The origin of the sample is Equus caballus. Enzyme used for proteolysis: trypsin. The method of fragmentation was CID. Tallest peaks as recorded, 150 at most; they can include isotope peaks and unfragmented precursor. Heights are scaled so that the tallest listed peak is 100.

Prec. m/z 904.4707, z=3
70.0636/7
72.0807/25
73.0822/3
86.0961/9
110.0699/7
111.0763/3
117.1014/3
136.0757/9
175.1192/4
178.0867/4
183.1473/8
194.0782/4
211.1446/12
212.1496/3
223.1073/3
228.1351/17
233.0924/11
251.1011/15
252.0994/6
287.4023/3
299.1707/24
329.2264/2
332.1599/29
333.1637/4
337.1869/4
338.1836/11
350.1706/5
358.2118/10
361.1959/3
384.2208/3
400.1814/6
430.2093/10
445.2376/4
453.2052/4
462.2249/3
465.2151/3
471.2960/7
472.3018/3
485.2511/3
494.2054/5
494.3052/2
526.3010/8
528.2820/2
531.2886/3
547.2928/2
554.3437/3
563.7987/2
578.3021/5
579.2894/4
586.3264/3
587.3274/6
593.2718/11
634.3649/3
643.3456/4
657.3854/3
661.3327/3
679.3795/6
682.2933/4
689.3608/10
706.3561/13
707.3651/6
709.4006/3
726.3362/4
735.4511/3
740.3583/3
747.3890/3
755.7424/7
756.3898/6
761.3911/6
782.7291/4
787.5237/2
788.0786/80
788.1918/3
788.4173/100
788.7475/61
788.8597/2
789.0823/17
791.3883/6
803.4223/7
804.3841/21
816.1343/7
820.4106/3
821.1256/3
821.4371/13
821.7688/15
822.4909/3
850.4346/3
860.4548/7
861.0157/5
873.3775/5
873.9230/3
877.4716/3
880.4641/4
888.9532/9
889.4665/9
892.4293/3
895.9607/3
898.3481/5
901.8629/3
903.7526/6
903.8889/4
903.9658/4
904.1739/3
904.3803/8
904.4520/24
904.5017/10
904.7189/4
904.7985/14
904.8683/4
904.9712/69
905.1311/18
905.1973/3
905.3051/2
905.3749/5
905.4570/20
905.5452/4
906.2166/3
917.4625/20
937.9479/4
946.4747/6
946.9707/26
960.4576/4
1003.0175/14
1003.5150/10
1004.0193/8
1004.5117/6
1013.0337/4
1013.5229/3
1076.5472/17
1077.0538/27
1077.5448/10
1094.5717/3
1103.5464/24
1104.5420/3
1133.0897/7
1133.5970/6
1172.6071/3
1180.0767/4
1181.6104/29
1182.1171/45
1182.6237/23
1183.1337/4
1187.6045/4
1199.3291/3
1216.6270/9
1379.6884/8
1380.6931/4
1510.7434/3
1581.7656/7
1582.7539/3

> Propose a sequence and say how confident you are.
YSVPLFIDGNPVLLSHHNVVGDYR
Reliability: near certain, 99%

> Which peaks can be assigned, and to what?
70.0636 → imm P
72.0807 → imm V
86.0961 → imm L/I
110.0699 → imm H
136.0757 → imm Y
175.1192 → y1
223.1073 → a2
233.0924 → b2-H2O
251.1011 → b2
332.1599 → b3-H2O
333.1637 → b3-H2O isotope
338.1836 → y2
350.1706 → b3
358.2118 → internal-PLF
400.1814 → internal-IDGN
453.2052 → y3
471.2960 → internal-PLFI
472.3018 → internal-PLFI isotope
586.3264 → internal-PLFID
643.3456 → internal-PLFIDG
689.3608 → b6-H2O
788.0786 → y21+++
788.4173 → y21+++ isotope
788.7475 → y21+++ 2nd isotope
789.0823 → y21+++ 3rd isotope
803.4223 → y14++
804.3841 → y7-H2O
860.4548 → y15++
880.4641 → y16-NH3++
888.9532 → y16++
917.4625 → b8-H2O
937.9479 → y17-NH3++
946.4747 → y17++
1003.0175 → y18++
1003.5150 → y18++ isotope
1004.0193 → y18++ 2nd isotope
1076.5472 → y19++
1077.0538 → y19++ isotope
1133.0897 → y20++
1133.5970 → y20++ isotope
1172.6071 → y21-H2O++
1181.6104 → y21++
1182.1171 → y21++ isotope
1182.6237 → y21++ 2nd isotope
1183.1337 → y21++ 3rd isotope
1187.6045 → b22++